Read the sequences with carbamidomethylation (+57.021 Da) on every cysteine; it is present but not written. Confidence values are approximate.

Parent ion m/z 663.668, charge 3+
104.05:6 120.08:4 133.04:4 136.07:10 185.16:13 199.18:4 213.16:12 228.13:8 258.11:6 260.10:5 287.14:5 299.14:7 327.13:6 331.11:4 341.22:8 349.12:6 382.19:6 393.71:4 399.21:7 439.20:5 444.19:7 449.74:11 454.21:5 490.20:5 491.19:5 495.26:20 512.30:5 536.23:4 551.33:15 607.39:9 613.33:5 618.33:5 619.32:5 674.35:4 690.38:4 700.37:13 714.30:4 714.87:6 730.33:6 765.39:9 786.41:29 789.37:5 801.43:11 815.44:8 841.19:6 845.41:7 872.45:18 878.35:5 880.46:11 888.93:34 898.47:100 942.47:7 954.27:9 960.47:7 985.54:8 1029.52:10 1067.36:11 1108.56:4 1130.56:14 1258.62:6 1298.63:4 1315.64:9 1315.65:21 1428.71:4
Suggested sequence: LVSCTLGQTMPTSTLSHR
Match probability: 99%
Formula: C82H141N25O28S2
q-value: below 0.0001
Observed mass: 1987.982 Da
Peak annotations: {"y8": 898.47, "y16 2+": 888.93, "y12": 1315.65, "y4-NH3": 495.26, "y10": 1130.56, "y6": 700.37, "a2": 185.16, "b2": 213.16, "y8 2+": 449.74, "y7": 801.43, "y8-H2O": 880.46, "y9": 1029.52, "y14 2+": 765.39, "y15 2+": 845.41, "y3": 399.21, "b9-H2O": 942.47, "b9": 960.47, "y13 2+": 714.87, "imm(M)": 104.05, "y3-NH3": 382.19, "y11": 1258.62, "y4": 512.30, "b6": 674.35, "y13": 1428.71, "y12-NH3": 1298.63}

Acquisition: Source organism: Sus scrofa domesticus. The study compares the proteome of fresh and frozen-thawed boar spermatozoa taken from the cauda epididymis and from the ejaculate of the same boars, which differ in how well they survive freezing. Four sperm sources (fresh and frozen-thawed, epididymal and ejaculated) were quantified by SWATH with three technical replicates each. Sperm pellets extracted in urea/thiourea/CHAPS buffer, cleaned by 1D SDS-PAGE, in-gel trypsin digestion; nanoLC C18 180 min gradient on TripleTOF 5600, data-dependent acquisition for the spectral library and SWATH for quantification. Recorded for this sample: material: spermatozoa. Digest: trypsin. The mass spectrometer used for acquisition was TripleTOF 5600.